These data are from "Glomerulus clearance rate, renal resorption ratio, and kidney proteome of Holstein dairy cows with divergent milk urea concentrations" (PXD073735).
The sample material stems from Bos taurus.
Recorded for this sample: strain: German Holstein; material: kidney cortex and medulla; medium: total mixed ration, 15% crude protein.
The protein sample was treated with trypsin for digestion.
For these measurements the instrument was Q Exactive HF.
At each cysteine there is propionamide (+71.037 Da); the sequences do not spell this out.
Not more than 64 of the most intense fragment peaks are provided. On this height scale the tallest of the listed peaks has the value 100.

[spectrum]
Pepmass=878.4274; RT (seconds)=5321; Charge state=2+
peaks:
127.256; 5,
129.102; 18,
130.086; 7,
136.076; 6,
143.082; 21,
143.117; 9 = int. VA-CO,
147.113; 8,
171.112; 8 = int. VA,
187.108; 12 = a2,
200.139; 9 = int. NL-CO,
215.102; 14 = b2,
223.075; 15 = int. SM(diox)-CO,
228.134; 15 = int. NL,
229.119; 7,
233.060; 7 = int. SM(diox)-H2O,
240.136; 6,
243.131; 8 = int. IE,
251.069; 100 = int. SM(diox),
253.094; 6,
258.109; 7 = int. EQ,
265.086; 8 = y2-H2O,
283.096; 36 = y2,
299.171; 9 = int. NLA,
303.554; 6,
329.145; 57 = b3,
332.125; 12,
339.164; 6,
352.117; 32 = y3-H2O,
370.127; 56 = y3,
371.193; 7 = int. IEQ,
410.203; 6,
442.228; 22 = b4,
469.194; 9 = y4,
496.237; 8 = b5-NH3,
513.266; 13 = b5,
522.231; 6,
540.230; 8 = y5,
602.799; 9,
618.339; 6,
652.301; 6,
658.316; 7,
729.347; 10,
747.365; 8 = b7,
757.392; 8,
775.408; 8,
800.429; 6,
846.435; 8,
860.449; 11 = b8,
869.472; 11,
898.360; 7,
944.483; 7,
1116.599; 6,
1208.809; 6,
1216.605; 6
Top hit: DVNLASFIEQVAVSM(diox)T
Posterior probability: 0.90
Also possible: none in contention
Molecular formula: C75H122N18O28S | Calculated monoisotopic mass: 1754.8397 Da | Bond coverage: 10 of 15 | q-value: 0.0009 | Protein: Pterin-4-alpha-carbinolamine dehydratase (PCBD1, Q3ZBD3) | Protein's organism: Bos taurus | Neutral mass: 1754.840 Da